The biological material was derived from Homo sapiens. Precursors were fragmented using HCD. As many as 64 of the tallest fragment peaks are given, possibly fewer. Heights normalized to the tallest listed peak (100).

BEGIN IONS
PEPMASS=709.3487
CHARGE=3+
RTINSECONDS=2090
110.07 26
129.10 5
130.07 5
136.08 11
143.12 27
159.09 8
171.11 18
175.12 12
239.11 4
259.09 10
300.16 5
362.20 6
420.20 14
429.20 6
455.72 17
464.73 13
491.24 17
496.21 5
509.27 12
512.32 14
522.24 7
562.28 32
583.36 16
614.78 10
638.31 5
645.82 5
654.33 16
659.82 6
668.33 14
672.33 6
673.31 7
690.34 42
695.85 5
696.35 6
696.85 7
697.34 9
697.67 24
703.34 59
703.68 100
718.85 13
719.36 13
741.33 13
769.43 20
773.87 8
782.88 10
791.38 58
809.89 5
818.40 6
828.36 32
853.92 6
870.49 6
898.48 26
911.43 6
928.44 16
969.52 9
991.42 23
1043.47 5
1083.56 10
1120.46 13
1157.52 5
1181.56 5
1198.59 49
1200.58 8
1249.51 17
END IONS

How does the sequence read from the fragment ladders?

The neutral mass is 2125.024 Da for the 3+ precursor at m/z 709.3487.

y series, read from the C-terminus, beginning at water plus a proton (19.018):
y1 175.12: +156.10 = R
y? 420.20: +245.08 = a mass that would fit M + N
y? 491.24: +71.04 = A
y? 562.28: +71.04 = A
y? 690.34: +128.06 = Q
y? 791.38: +101.04 = T
y? 928.44: +137.06 = H
y? 1043.47: +115.03 = D
y? 1157.52: +114.05 = N
Last y ion to MH+: 968.51 = an open gap

b series (read from the N-terminus; start 1.007, a proton):
b? 512.32: +511.31 = an open gap
b? 583.36: +71.04 = A
b? 769.43: +186.07 = W
b? 898.48: +129.05 = E
b? 969.52: +71.04 = A
b? 1083.56: +114.04 = N
b? 1198.59: +115.03 = D

Combined: [511.31]AWEANDHTQAA[245.08]R. These steps give only the mass of each gap.

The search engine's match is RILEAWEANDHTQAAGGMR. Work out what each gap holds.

- RILE: calculated 511.312, observed 511.31
- GGM: calculated 245.083, observed 245.08
Total: 2125.012 Da calculated, 2125.024 Da from the precursor.

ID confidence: 99%
Peak identities:
* 175.12 = y1
* 420.20 = y4
* 491.24 = y5
* 562.28 = y6
* 690.34 = y7
* 791.38 = y8
* 928.44 = y9
* 464.73 = y9^2+
* 1043.47 = y10
* 522.24 = y10^2+
* 1157.52 = y11
* 614.78 = y12^2+
* 512.32 = b4
* 583.36 = b5
* 769.43 = b6
* 898.48 = b7
* 969.52 = b8
* 1083.56 = b9
* 1198.59 = b10
* 668.33 = b11^2+
* 718.85 = b12^2+
* 782.88 = b13^2+
* 818.40 = b14^2+
* 853.92 = b15^2+
* 673.31 = y7-NH3
* 455.72 = y9-H2O^2+
* 1181.56 = b10-NH3
* 659.82 = b11-NH3^2+
* 773.87 = b13-H2O^2+
* 809.89 = b14-NH3^2+
* 870.49 = a7
* 703.34 = p-H2O^3+
* 703.68 = p-NH3^3+
* 239.11 = internal HT
* 110.07 = immonium H
* 159.09 = immonium W
* 719.36 = b12^2+ isotope